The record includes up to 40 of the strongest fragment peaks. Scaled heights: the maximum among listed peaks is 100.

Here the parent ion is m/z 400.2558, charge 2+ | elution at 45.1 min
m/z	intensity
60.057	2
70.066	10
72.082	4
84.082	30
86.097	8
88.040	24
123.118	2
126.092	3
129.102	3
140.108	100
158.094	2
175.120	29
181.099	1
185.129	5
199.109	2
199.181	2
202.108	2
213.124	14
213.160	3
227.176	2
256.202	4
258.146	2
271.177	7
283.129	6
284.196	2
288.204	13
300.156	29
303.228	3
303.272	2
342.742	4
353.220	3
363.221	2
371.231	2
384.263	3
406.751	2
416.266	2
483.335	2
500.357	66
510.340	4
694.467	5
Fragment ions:
| m/z | ion |
|---|---|
| 175.120 | y1 |
| 288.204 | y2 |
| 500.357 | y4 |
| 213.124 | b2 |
| 300.156 | b3 |
| 158.094 | y1-NH3 |
| 271.177 | y2-NH3 |
| 483.335 | y4-NH3 |
| 185.129 | a2 |
| 213.160 | internal LV |
| 258.146 | internal GSL |
| 72.082 | immonium V |
| 86.097 | immonium L/I |
Possible sequences:
#1 [Acetyl]-LGSLVLR [90%]
PTMs: acetylation on the N-terminus; Calculated mass: 798.4963 Da; Precursor mass error: +0.9 ppm; Matched intensity: 45%; Backbone bonds with an ion: 4 of 6; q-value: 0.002; Taxon: Homo sapiens; Precursor neutral mass: 798.497 Da

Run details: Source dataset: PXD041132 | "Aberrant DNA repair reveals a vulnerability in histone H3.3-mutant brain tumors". Derived from Homo sapiens. Total extracts run on SDS-PAGE; histone and SNAP-H3.3 bands excised, propionylated, trypsin digested, C8 StageTip cleaned; C18 nanoLC 50-min gradient, Q Exactive HF DDA top10. Sample details: strain: U2OS; material: cells (histone gel bands from total extract). Digestion was done with trypsin. For these measurements the instrument was Q Exactive HF and fragmentation was done by HCD.